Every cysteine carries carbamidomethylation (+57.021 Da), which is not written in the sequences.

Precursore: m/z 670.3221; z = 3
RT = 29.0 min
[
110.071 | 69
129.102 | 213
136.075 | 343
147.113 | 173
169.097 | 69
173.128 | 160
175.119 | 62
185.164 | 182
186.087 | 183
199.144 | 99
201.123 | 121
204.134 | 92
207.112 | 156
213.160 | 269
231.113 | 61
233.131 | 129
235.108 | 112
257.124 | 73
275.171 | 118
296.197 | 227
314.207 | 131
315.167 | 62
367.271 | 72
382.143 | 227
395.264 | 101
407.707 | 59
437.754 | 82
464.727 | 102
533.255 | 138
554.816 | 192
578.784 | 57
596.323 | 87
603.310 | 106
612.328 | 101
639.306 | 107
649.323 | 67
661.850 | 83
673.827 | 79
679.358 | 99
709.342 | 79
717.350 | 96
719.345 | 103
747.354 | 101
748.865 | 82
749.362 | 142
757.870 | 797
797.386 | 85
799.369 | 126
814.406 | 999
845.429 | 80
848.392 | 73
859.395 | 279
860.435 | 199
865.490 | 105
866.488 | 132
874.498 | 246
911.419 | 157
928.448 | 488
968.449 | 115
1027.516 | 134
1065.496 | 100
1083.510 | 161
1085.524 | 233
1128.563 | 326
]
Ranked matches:
1. AYM[+15.9949]IPADNEKLNYSAHR, probability 0.99
Modified residues: oxidation on M3
Chemical formula: C87H133N25O28S
Theoretical neutral mass: 2007.9473 Da
Mass error: -1.4 ppm
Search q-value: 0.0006
Precursor neutral mass: 2007.944 Da
Order not fixed by the main ion series: A1-Y2, D7-K10, N12-H16
Annotated peaks:
- 175.119: y1
- 747.354: y6
- 860.435: y7
- 673.827: y11++
- 709.342: y12++
- 757.870: y13++
- 814.406: y14++
- 235.108: b2
- 382.143: b3
- 748.865: y13-H2O++
- 749.362: y13-NH3++
- 1085.524: b10-CH4SO
- 207.112: a2
- 110.071: Imm-H
- 136.075: Imm-Y

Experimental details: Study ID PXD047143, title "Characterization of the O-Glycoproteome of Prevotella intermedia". Species sampled: Prevotella intermedia ATCC 25611 = DSM 20706. Sample details: strain: ATCC 25611. The digesting enzyme was trypsin. Analysis was carried out on Orbitrap Fusion Lumos.